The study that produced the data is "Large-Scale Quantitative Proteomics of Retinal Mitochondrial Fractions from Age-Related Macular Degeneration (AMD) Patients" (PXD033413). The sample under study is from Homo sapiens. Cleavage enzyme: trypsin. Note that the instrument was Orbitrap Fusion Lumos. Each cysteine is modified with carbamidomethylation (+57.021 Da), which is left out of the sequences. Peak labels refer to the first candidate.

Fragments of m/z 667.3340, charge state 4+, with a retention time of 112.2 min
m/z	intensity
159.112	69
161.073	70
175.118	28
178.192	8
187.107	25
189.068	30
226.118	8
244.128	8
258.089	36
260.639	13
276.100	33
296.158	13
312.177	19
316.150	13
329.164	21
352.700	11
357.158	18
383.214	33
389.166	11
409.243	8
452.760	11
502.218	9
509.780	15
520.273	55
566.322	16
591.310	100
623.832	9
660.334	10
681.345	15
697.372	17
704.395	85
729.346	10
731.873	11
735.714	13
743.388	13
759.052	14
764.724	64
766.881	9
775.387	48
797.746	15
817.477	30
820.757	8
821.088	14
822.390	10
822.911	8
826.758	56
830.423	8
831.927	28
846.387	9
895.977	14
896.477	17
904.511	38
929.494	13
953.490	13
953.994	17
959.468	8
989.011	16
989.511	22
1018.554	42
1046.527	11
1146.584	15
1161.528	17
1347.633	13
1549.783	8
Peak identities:
mz,ion
175.118,y1 +R
312.177,y2 +H
383.214,y3 +A
520.273,y4 +H
260.639,y4^2
591.310,y5 +A
296.158,y5^2
704.395,y6 +I
352.700,y6^2
817.477,y7 +L
409.243,y7^2
904.511,y8 +S
452.760,y8^2
1018.554,y9 +N
509.780,y9^2
566.322,y10^2 +L
623.832,y11^2 +D
681.345,y12^2 +D
731.873,y13^2 +T
1549.783,y14 +S
775.387,y14^2
831.927,y15^2 +L
895.977,y16^2 +K
953.490,y17^2 +D
989.011,y18^2 +A
697.372,y19^3 +L
735.714,y20^3 +D
1146.584,y21^2 +S
764.724,y21^3
797.746,y22^3 +V
826.758,y23^3 +S
189.068,b2 +GM
276.100,b3 +S
766.881,y14-NH3^2
258.089,b3-H2O
357.158,b4-H2O
161.073,a2
159.112,int. SV-CO
187.107,int. SV
244.128,int. DK
316.150,int. SDL
389.166,int. SVSD
896.477,y16^2 13C
953.994,y17^2 13C
989.511,y18^2 13C
Peptide: GMSVSDLADKLSTDDLNSLIAHAHR
Confidence: 99%
PTMs: none | Elemental formula: C111H184N34O40S | Error: -2.3 ppm | Backbone bonds with an ion: 23 of 24 | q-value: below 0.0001 | Taxon: Homo sapiens | Neutral mass: 2665.307 Da